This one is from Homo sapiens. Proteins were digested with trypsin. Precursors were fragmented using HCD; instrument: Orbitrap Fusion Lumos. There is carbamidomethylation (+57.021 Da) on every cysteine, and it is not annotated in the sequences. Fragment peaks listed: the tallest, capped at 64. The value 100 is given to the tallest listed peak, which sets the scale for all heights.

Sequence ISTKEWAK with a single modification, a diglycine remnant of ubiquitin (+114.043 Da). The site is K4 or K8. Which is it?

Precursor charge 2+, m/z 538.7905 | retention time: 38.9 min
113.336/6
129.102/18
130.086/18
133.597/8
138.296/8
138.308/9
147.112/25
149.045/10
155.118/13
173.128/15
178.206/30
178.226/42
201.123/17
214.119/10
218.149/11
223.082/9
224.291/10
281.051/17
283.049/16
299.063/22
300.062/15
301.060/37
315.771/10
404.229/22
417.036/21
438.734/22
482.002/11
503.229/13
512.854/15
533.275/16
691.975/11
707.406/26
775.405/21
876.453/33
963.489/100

The peptide is ISTK(+114.04)EWAK, with the modification on K4. Take y1 at 147.112, y3 at 404.229 and y4 at 533.275: this evidence fits K4 and not K8.

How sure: 99%
Explained peaks: y1 (147.112) | y2 (218.149) | y3 (404.229) | y4 (533.275) | y5 (775.405) | y6 (876.453) | y6++ (438.734) | y7 (963.489) | b2 (201.123) | y1-H2O (129.102) | y1-NH3 (130.086) | a2 (173.128)